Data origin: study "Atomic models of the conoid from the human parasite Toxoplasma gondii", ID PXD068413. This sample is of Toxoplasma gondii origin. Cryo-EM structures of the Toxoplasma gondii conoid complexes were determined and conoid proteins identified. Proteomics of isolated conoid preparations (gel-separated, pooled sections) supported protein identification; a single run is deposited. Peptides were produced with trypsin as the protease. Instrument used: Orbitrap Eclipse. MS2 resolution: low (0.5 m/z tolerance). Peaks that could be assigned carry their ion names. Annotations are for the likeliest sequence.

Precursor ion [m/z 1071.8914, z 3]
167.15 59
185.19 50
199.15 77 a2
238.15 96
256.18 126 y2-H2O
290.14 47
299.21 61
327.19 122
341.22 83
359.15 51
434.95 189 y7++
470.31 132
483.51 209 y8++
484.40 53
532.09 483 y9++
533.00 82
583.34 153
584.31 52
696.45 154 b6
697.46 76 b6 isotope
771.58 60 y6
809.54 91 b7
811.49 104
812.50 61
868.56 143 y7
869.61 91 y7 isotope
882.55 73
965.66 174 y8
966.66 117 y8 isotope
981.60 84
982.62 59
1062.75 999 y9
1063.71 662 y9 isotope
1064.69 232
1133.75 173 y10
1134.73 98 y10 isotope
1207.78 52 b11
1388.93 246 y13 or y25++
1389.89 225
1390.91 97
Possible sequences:
1. IIPNEEIIDAVC(+57.02)ESELPSAAPPPPTIWVR [fairly confident]
Modifications: carbamidomethylation on C12; Elemental formula: C145H229N35O45S; Mass error: +3.0 ppm; Intensity explained: 68%; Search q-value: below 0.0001; Protein match: Uncharacterized protein (TGME49_225020, S8G5Q1); Location: 835-863; Stretches of unproven order: I1-E6, I8-V11, C12-A19, P24-R29